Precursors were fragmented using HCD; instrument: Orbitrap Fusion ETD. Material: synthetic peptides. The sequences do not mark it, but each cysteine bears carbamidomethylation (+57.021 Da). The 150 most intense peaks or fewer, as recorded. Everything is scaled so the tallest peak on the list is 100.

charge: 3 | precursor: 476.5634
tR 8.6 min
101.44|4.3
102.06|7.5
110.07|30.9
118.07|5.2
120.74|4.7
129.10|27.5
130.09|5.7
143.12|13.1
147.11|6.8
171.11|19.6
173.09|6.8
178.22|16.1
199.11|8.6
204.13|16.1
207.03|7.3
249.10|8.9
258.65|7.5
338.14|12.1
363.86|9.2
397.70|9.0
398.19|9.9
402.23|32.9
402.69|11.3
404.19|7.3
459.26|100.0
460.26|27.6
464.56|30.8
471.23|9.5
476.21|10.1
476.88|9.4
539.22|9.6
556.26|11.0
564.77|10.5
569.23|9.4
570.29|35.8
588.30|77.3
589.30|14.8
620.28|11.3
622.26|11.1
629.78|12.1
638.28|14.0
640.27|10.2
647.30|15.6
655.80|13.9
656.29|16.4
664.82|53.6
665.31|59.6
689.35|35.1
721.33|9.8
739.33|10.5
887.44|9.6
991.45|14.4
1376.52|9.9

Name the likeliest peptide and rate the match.
VAEHSNTTEGPTGK (near certain, 99%)

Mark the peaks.
147.11: y1
204.13: y2
402.23: y4
459.26: y5
588.30: y6
689.35: y7
991.45: y10
564.77: y11++
664.82: y13++
171.11: b2
638.28: b6
739.33: b7
129.10: y1-H2O
130.09: y1-NH3
570.29: y6-H2O
556.26: y11-NH3++
655.80: y13-H2O++
656.29: y13-NH3++
620.28: b6-H2O
721.33: b7-H2O
143.12: a2
199.11: int PT
338.14: int AEH
102.06: imm. E
110.07: imm. H
460.26: y5 isotope
589.30: y6 isotope
665.31: y13++ isotope

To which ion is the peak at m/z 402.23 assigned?
The ion at m/z 402.23 is y4, corresponding to the last 4 residues (PTGK), charge 1+.

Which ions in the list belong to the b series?
b2, b6 and b7.

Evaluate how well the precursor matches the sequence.
Theoretical m/z 476.5636; mass error -0.3 ppm.